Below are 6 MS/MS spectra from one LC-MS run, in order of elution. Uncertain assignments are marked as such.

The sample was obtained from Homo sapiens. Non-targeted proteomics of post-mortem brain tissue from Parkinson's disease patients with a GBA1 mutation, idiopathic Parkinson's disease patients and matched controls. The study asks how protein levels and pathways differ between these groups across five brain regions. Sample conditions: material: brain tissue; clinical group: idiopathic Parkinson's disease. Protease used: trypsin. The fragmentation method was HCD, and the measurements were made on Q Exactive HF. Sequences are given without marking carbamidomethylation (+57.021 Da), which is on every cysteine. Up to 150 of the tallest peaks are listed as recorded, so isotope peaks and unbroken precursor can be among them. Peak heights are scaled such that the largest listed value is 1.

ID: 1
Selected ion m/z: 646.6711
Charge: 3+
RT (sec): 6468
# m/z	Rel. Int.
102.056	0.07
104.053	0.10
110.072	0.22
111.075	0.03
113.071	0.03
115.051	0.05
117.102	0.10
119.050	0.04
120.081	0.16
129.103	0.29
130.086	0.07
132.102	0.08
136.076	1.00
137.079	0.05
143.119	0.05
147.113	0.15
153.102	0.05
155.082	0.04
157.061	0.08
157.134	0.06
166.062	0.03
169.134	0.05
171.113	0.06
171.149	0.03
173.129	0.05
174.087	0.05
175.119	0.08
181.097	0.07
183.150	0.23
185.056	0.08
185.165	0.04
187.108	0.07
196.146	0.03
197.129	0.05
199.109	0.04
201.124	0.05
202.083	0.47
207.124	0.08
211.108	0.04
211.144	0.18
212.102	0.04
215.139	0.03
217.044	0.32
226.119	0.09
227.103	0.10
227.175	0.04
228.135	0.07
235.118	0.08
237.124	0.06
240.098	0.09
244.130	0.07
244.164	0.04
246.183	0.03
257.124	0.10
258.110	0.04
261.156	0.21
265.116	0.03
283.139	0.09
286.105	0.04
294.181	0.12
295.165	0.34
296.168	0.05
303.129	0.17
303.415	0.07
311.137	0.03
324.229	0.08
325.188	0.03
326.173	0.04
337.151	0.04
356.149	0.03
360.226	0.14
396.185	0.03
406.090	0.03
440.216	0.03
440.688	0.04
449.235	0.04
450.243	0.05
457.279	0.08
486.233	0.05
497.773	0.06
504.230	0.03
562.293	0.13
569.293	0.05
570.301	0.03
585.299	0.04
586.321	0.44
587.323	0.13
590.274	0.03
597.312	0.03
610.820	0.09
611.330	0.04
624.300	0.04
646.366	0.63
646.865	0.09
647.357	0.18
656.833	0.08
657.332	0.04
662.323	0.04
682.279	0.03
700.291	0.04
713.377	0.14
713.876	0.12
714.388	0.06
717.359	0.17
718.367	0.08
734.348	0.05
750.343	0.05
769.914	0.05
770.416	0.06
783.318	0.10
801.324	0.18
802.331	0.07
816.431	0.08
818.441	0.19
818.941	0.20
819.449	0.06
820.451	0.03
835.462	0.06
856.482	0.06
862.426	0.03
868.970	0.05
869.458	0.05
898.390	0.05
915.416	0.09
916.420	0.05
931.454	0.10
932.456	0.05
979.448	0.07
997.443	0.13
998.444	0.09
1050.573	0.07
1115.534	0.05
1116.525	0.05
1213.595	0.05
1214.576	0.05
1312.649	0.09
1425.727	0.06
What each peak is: 102.056 = Imm-E, 104.053 = Imm-M, 129.103 = y1-H2O, 130.086 = y1-NH3, 147.113 = y1, 174.087 = a2, 185.056 = b2-NH3, 202.083 = b2, 244.130 = y2-NH3, 261.156 = y2, 283.139 = internal D[Dehydrated]GK, 286.105 = b3-NH3, 303.129 = b3, 324.229 = internal PIL, 326.173 = internal PEV, 360.226 = y3, 440.216 = internal PEVN, 569.293 = y5-NH3, 570.301 = y5-NH3 isotope, 586.321 = y5, 587.323 = y5 isotope, 611.330 = b12++, 656.833 = y12++, 657.332 = y12++ isotope, 713.377 = y13++, 713.876 = y13++ isotope, 717.359 = y6, 718.367 = y6 isotope, 769.914 = y14++, 770.416 = y14++ isotope, 816.431 = y7, 818.441 = y15++, 818.941 = y15++ isotope, 819.449 = y15++ 2nd isotope, 862.426 = b9-NH3, 868.970 = y16++, 931.454 = y8, 932.456 = y8 isotope, 1213.595 = y11, 1312.649 = y12, 1425.727 = y13
Shortlist:
* SNTPILVD[Dehydrated]GKDVMPEVNK 85%
Formula: C84H140N22O28S
Explained intensity: 35%
Observed mass: 1936.991 Da
Order not shown by the fragments: S1-N2, D8-K10, P14-E15

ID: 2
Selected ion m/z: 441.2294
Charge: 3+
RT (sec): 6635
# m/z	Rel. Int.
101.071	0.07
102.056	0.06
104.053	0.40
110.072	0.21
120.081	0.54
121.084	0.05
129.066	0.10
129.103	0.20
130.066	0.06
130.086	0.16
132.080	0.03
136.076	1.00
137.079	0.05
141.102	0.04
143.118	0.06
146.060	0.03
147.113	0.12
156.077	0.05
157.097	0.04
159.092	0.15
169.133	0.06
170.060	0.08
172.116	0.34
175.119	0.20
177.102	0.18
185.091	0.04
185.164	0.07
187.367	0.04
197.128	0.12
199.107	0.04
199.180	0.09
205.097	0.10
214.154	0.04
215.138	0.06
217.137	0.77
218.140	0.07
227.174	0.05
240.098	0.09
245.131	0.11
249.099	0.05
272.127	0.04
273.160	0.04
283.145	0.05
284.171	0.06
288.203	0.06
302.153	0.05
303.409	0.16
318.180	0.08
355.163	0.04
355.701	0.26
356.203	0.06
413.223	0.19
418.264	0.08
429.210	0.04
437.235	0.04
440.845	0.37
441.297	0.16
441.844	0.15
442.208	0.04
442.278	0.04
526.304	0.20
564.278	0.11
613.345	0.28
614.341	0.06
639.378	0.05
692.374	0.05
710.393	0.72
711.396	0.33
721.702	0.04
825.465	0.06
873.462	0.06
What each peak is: 104.053 = Imm-M, 110.072 = Imm-H, 120.081 = Imm-F, 121.084 = Imm-F isotope, 136.076 = Imm-Y, 137.079 = Imm-Y isotope, 157.097 = internal PS-CO, 175.119 = y1, 177.102 = internal GF-CO, 185.091 = internal PS, 197.128 = internal IT-H2O, 205.097 = internal GF, 215.138 = internal IT, 217.137 = a2, 218.140 = a2 isotope, 245.131 = b2, 302.153 = b3, 318.180 = internal LGF, 355.701 = y6++, 356.203 = y6++ isotope, 413.223 = y3, 437.235 = y7++, 526.304 = y4, 613.345 = y5, 692.374 = y6-H2O, 710.393 = y6, 711.396 = y6 isotope, 873.462 = y7
Shortlist:
* MLGFYPSITHR 99%
Formula: C61H92N16O15S
Explained intensity: 63%
Observed mass: 1320.666 Da
Order not shown by the fragments: M1-L2, T9-H10

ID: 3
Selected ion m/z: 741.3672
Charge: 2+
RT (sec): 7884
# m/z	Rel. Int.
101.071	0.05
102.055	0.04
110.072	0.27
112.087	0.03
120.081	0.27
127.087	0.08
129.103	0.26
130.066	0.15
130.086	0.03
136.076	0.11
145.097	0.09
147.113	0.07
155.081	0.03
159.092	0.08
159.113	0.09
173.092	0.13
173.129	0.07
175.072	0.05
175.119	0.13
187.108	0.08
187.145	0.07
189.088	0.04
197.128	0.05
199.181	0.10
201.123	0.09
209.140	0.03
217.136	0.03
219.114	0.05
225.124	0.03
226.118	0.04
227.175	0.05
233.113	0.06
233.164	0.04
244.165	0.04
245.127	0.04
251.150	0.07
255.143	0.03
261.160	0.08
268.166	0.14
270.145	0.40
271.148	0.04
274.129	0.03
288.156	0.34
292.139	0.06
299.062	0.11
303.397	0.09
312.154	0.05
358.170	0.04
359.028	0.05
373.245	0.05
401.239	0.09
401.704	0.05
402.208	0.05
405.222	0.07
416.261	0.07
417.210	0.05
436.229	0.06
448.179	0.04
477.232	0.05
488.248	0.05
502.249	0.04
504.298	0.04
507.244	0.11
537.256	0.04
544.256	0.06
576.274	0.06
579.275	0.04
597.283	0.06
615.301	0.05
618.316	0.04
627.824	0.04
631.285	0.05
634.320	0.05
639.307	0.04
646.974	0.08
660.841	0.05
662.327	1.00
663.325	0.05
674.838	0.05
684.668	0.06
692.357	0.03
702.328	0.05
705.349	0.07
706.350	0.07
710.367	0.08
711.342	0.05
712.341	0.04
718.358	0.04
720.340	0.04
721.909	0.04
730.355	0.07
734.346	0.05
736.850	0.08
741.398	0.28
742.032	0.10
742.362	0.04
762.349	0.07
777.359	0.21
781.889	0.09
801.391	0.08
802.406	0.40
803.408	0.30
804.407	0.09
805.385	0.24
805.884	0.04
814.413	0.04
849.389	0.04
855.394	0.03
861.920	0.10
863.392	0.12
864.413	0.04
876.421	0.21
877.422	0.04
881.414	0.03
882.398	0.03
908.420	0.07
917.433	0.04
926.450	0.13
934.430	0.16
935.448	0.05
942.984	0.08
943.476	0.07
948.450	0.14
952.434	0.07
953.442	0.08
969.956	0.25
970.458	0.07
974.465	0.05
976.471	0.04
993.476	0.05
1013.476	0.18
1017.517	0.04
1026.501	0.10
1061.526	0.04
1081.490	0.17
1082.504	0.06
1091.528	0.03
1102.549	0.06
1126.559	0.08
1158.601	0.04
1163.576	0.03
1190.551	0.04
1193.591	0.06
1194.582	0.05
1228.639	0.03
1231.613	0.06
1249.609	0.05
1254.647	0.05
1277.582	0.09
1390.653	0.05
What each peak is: 120.081 = Imm-F, 159.092 = Imm-W, 175.072 = b2, 233.113 = y2, 270.145 = b3-H2O, 271.148 = b3-H2O isotope, 288.156 = b3, 373.245 = a4, 401.239 = b4, 634.320 = y5, 674.838 = b13++, 863.392 = y8, 934.430 = y9, 1081.490 = y10, 1231.613 = b12-H2O, 1249.609 = b12
Shortlist:
* SSIIFAGGDKWSVD 99%
Formula: C67H100N16O22
Explained intensity: 16%
Observed mass: 1480.720 Da
Order not shown by the fragments: G7-D9, K10-S12

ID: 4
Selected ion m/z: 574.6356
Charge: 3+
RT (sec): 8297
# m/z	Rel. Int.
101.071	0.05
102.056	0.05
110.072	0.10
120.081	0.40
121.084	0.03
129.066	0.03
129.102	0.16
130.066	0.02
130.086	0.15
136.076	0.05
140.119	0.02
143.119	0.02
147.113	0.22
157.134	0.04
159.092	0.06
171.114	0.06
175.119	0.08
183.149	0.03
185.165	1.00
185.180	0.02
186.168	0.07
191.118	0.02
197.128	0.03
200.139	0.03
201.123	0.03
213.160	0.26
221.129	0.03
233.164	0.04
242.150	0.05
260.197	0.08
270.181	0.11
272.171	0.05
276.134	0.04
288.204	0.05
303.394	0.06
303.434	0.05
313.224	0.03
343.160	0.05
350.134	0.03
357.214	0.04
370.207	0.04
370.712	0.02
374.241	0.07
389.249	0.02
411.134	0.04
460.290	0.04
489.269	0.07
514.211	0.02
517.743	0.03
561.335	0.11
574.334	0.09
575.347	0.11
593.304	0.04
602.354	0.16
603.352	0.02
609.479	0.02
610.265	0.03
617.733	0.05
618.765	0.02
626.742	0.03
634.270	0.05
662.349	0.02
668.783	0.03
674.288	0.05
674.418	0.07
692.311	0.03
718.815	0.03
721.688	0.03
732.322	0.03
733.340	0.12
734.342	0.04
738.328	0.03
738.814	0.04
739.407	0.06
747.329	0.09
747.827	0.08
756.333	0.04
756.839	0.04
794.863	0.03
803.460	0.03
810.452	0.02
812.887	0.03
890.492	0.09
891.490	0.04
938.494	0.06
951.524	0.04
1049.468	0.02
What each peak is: 102.056 = Imm-E, 175.119 = y1, 272.171 = y5-H2O++, 288.204 = y2, 389.249 = y3, 460.290 = y4, 561.335 = y5, 634.270 = b5, 674.418 = y6, 733.340 = b6, 734.342 = b6 isotope, 803.460 = y7, 890.492 = y8, 891.490 = y8 isotope
Shortlist:
* KCVDMVVSELTATIR 90%
Formula: C72H128N20O24S2
Explained intensity: 14%
Observed mass: 1720.885 Da
Order not shown by the fragments: K1-M5

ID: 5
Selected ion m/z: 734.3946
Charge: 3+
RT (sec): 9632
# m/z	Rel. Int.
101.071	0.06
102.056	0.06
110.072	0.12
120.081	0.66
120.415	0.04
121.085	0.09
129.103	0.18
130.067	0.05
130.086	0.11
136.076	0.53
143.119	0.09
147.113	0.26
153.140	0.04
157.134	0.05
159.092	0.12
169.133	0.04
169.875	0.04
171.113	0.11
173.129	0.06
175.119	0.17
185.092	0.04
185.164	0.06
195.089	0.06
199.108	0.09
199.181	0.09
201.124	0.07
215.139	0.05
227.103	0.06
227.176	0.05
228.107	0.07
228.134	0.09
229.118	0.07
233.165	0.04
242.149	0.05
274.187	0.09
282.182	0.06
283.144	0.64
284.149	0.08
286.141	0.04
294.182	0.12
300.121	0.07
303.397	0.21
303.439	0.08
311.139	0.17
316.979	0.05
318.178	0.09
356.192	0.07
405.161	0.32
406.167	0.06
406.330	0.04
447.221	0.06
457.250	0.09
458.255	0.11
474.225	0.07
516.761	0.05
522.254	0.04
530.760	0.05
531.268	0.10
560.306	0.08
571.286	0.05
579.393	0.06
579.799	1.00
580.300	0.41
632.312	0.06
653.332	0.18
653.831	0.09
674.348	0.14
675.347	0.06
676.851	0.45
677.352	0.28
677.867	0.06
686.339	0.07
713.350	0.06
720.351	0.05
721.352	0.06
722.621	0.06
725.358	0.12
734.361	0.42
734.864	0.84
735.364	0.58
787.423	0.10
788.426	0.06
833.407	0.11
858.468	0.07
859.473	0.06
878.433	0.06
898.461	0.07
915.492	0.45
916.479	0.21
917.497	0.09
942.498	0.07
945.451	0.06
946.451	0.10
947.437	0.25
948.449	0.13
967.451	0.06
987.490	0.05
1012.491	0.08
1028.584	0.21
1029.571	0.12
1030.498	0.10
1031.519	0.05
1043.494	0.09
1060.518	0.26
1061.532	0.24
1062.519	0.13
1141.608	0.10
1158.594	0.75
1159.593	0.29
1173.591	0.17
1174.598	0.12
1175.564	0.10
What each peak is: 102.056 = Imm-E, 110.072 = Imm-H, 129.103 = y1-H2O, 130.086 = y1-NH3, 147.113 = y1, 195.089 = b2, 242.149 = internal IGA, 318.178 = y3, 356.192 = internal GAIN, 447.221 = y4, 458.255 = y9++, 474.225 = b9++, 522.254 = b10-NH3++, 530.760 = b10++, 560.306 = y5, 632.312 = b6, 674.348 = y6, 675.347 = y6 isotope, 787.423 = y7, 788.426 = y7 isotope, 833.407 = b8, 858.468 = y8, 859.473 = y8 isotope, 898.461 = y9-NH3, 915.492 = y9, 942.498 = b18++, 947.437 = b9, 948.449 = b9 isotope, 1028.584 = y10, 1043.494 = b10-NH3, 1060.518 = b10, 1173.591 = b11, 1174.598 = b11 isotope
Shortlist:
* GHLD[Dehydrated]NISNNLLIGAINIENGK 80%
Observed mass: 2200.162 Da

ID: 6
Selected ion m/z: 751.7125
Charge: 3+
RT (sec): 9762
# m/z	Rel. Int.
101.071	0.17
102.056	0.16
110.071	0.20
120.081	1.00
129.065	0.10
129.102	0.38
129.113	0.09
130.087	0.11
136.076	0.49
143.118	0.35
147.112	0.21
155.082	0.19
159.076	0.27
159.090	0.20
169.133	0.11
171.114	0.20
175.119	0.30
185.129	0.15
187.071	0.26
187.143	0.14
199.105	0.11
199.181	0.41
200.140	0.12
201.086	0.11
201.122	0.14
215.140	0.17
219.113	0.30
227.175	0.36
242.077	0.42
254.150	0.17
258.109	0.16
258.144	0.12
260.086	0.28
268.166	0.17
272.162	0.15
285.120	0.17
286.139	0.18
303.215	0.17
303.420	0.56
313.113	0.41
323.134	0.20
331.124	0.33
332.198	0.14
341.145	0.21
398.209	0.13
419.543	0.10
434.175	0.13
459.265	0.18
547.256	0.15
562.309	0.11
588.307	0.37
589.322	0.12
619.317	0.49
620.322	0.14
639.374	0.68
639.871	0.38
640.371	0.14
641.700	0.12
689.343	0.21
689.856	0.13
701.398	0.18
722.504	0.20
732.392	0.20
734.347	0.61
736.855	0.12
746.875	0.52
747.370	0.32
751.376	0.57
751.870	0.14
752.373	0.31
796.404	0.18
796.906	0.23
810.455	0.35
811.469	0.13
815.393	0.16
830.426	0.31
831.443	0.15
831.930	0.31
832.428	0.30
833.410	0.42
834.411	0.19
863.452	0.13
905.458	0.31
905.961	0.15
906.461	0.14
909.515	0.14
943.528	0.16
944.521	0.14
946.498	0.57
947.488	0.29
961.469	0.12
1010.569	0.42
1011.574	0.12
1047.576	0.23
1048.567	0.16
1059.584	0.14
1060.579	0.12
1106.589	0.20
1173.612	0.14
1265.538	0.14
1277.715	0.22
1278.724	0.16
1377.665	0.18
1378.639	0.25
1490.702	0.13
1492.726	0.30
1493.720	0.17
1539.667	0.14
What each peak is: 120.081 = Imm-F, 129.102 = y1-H2O, 129.113 = Imm-R, 130.087 = y1-NH3, 147.112 = y1, 242.077 = b3-H2O, 254.150 = internal SAL-H2O, 260.086 = b3, 272.162 = internal SAL, 286.139 = internal AVN[Deamidated], 303.215 = y2, 313.113 = b4-H2O, 331.124 = b4, 332.198 = internal ALF, 619.317 = y6, 620.322 = y6 isotope, 734.347 = y7, 746.875 = y14++, 747.370 = y14++ isotope, 796.404 = y15++, 796.906 = y15++ isotope, 815.393 = y8-H2O, 831.930 = y16++, 832.428 = y16++ isotope, 833.410 = y8, 834.411 = y8 isotope, 905.458 = y17++, 905.961 = y17++ isotope, 906.461 = y17++ 2nd isotope, 946.498 = y9, 1059.584 = y10, 1060.579 = y10 isotope, 1173.612 = y11, 1492.726 = y14, 1493.720 = y14 isotope
Shortlist:
* GDSALFAVN[Deamidated]GFNILVDGGSDRK 65%
* GDSALFAVNGFN[Deamidated]ILVDGGSDRK 10%
Too few site-determining ions to place the modification firmly.
Observed mass: 2252.116 Da